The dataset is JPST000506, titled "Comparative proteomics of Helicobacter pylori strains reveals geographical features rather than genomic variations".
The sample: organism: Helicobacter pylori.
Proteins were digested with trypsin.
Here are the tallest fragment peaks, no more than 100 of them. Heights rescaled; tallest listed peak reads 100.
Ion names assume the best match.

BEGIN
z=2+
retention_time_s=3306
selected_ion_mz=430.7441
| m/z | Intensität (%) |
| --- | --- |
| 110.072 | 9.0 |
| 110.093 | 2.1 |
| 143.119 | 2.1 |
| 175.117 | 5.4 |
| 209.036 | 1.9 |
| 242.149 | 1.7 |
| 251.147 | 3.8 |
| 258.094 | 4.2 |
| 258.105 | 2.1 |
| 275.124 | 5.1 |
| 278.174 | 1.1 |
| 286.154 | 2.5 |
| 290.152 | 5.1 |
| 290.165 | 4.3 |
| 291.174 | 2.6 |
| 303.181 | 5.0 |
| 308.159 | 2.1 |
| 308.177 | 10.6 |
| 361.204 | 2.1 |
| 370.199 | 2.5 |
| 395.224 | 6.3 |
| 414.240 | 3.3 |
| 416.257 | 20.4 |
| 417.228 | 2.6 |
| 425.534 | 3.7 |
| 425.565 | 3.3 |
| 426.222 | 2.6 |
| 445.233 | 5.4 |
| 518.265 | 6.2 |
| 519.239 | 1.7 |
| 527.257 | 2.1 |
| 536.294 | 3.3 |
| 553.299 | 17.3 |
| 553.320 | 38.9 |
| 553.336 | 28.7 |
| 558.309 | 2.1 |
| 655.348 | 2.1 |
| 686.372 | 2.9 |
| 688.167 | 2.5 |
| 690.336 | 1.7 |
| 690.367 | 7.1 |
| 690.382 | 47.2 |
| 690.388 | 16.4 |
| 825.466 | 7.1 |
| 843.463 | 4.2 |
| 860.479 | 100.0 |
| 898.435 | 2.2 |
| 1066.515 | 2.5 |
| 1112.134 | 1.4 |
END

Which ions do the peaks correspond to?
175.12: y1+ | 303.18: y2+ | 416.26: y3+ | 553.32: y4+ | 690.38: y5+ | 395.22: y6++ | 308.18: b3+ | 445.23: b4+ | 558.31: b5+ | 686.37: b6+ | 286.15: y2-NH3+ | 536.29: y4-NH3+ | 290.17: b3-H2O+ | 143.12: a2+ | 860.48: precursor+ | 110.07: imm(H)

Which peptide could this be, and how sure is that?
#1 AVHHLQR: 0.99

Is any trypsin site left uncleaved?
None present.

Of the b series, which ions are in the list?
b3, b4, b5 and b6.

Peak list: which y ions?
y1, y2, y3, y4, y5 and y6.